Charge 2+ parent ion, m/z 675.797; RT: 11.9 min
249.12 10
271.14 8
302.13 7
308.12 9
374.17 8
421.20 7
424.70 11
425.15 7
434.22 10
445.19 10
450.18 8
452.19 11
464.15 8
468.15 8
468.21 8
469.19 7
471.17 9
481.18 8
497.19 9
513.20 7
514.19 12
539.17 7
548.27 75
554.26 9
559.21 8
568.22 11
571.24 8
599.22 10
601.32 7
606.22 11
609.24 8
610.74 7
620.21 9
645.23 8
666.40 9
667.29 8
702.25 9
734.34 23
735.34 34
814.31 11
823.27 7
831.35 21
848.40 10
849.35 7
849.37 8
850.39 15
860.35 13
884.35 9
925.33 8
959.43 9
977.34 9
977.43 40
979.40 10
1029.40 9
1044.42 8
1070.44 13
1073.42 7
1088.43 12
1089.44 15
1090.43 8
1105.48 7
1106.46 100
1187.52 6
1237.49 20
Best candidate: LMEENWNTE[Carbamidomethyl]K (70%); other (30%)
Interpreted peaks:
249.12 10 none
271.14 8 none
302.13 7 none
308.12 9 none
374.17 8 b3
421.20 7 none
424.70 11 y6²⁺
425.15 7 none
434.22 10 y3
445.19 10 none
450.18 8 none
452.19 11 none
464.15 8 none
468.15 8 none
468.21 8 none
469.19 7 none
471.17 9 none
481.18 8 none
497.19 9 none
513.20 7 none
514.19 12 none
539.17 7 none
548.27 75 y4
554.26 9 none
559.21 8 EENW internal
568.22 11 none
571.24 8 none
599.22 10 none
601.32 7 none
606.22 11 none
609.24 8 none
610.74 7 y9-NH3²⁺
620.21 9 none
645.23 8 none
666.40 9 none
667.29 8 prec-NH3²⁺
702.25 9 none
734.34 23 y5
735.34 34 none
814.31 11 none
823.27 7 none
831.35 21 y6-NH3
848.40 10 y6
849.35 7 none
849.37 8 none
850.39 15 none
860.35 13 none
884.35 9 none
925.33 8 none
959.43 9 y7-H2O
977.34 9 none
977.43 40 y7
979.40 10 none
1029.40 9 none
1044.42 8 none
1070.44 13 none
1073.42 7 none
1088.43 12 none
1089.44 15 y8-NH3
1090.43 8 none
1105.48 7 none
1106.46 100 y8
1187.52 6 none
1237.49 20 y9

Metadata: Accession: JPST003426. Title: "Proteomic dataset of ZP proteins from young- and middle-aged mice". Taxonomy: Mus musculus. Sample conditions: material: zona pellucida from MII oocytes. The digesting enzyme was trypsin.